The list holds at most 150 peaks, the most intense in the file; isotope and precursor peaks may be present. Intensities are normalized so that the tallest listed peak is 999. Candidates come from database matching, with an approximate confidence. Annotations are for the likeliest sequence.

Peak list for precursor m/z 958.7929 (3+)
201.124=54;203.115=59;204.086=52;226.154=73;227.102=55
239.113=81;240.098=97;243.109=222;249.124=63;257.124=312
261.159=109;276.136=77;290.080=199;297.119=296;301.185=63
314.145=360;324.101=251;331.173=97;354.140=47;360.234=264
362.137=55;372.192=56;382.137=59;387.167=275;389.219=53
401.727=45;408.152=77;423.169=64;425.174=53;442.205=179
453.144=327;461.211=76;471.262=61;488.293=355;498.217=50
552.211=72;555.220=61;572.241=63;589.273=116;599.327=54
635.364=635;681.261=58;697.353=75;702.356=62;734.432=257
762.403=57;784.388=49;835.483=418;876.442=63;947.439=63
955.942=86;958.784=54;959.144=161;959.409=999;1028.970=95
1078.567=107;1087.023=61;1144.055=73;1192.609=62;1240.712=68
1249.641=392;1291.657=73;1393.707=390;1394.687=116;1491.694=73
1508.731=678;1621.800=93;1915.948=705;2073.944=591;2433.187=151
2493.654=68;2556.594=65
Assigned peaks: 360.234 = y2, 488.293 = y3, 635.364 = y4, 734.432 = y5, 835.483 = y6, 1078.567 = y8, 1192.609 = y9, 1249.641 = y10, 1393.707 = y12, 697.353 = y12^2, 1508.731 = y13, 1621.800 = y14, 955.942 = y16^2, 2073.944 = y17, 1087.023 = y18^2, 2433.187 = y20, 314.145 = b3, 442.205 = b4, 589.273 = b5, 702.356 = b6, 471.262 = y3-NH3, 1491.694 = y13-NH3, 947.439 = y16-NH3^2, 1028.970 = y17-NH3^2, 297.119 = b3-NH3, 425.174 = b4-NH3, 572.241 = b5-NH3, 784.388 = b7-NH3, 201.124 = internal TV, 243.109 = internal NQ, 257.124 = internal QQ, 261.159 = internal FL, 276.136 = internal QF, 290.080 = internal C[+57.0215]E, 324.101 = internal YC[+57.0215], 389.219 = internal QFL, 423.169 = internal VYC[+57.0215], 453.144 = internal YC[+57.0215]E, 552.211 = internal VYC[+57.0215]E
Rank 1: ANQQFLVYC[+57.0215]EIDGSGNGWTVFQK[+57.0215]R - 0.75
Neutral mass: 2873.357 Da

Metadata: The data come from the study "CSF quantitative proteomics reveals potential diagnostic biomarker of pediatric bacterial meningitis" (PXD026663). Sample source (organism): Homo sapiens. Label-free proteomics of cerebrospinal fluid from children with bacterial meningitis, viral meningitis and non-infected hospital controls. The aim is to find proteins that distinguish bacterial meningitis from the other groups as diagnostic biomarkers. Sample details: material: cerebrospinal fluid. Digestion enzyme: trypsin. Spectra from Q Exactive. Note that fragments of known charge are reported as if singly charged.